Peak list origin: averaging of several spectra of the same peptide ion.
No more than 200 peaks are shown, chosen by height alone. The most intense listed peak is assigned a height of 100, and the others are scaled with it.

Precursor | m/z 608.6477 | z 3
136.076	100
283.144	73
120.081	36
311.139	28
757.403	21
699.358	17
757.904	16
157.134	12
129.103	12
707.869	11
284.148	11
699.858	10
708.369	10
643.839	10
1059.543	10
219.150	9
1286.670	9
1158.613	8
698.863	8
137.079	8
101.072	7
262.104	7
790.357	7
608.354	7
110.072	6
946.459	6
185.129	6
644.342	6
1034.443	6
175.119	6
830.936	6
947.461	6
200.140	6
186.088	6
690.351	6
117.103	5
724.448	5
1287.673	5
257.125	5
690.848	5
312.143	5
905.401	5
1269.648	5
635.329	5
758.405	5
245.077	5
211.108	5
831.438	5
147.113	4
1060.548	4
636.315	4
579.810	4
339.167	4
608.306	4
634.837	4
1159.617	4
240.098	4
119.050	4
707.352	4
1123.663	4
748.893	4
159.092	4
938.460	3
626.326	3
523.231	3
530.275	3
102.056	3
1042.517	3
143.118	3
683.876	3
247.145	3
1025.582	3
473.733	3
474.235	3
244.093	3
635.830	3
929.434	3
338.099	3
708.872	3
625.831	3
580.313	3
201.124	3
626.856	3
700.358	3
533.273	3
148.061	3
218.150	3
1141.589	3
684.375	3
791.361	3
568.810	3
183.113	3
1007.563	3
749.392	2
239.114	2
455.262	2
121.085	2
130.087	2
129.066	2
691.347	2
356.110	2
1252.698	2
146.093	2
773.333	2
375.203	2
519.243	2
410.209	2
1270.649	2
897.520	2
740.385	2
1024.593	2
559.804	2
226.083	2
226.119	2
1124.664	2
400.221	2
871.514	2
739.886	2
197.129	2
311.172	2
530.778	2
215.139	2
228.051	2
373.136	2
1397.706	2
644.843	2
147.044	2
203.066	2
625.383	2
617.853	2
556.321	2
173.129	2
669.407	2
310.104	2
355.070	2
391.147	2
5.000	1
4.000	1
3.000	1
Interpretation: YFVQQVIRPSSKENE (very strong, 99%)
Modified residues: none | Elemental formula: C81H126N22O26 | Calculated mass: 1822.9214 Da
Annotated peaks: immonium Q (101.072); immonium E (102.056); immonium F (120.081); immonium F 13C (121.085); immonium Y (136.076); immonium Y 13C (137.079); y(1) (148.061); int(FV-CO) (219.150); y(2)-H2O (244.093); y(2)-NH3 (245.077); int(FV) (247.145); int(QQ) (257.125); y(2) (262.104); a(2) (283.144); a(2) 13C (284.148); b(2) (311.139); b(2) 13C (312.143); y(3)-H2O (373.136); int(FVQ) (375.203); y(3) (391.147); int(PSSK) (400.221); b(3) (410.209); int(VQQV) (455.262); y(8)++ (473.733); y(8)++ 13C (474.235); y(4) (519.243); y(9)++ (530.275); y(9)++ 13C (530.778); y(10)++ (579.810); y(10)++ 13C (580.313); y(11)-H2O++ (634.837); y(11)-NH3++ (635.329); y(11)-NH3++ 13C (635.830); y(11)++ (643.839); y(11)++ 13C (644.342); y(11)++ 13C2 (644.843); y(12)-H2O++ (698.863); y(12)-NH3++ (699.358); y(12)-NH3++ 13C (699.858); y(12)-NH3++ 13C2 (700.358); y(12)++ (707.869); y(12)++ 13C (708.369); y(12)++ 13C2 (708.872); y(13)-NH3++ (748.893); y(13)-NH3++ 13C (749.392); y(13)++ (757.403); y(13)++ 13C (757.904); y(13)++ 13C2 (758.405); y(7)-NH3 (773.333); y(7) (790.357); y(7) 13C (791.361); y(14)++ (830.936); y(14)++ 13C (831.438); y(8)-NH3 (929.434); y(8) (946.459); y(8) 13C (947.461); y(9)-NH3 (1042.517); y(9) (1059.543); y(9) 13C (1060.548); y(10)-NH3 (1141.589); y(10) (1158.613); y(10) 13C (1159.617); y(11)-NH3 (1269.648); y(11)-NH3 13C (1270.649); y(11) (1286.670); y(11) 13C (1287.673); y(12)-NH3 (1397.706)

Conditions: In terms of species, the sample is from Escherichia coli. Method used for fragmentation: HCD.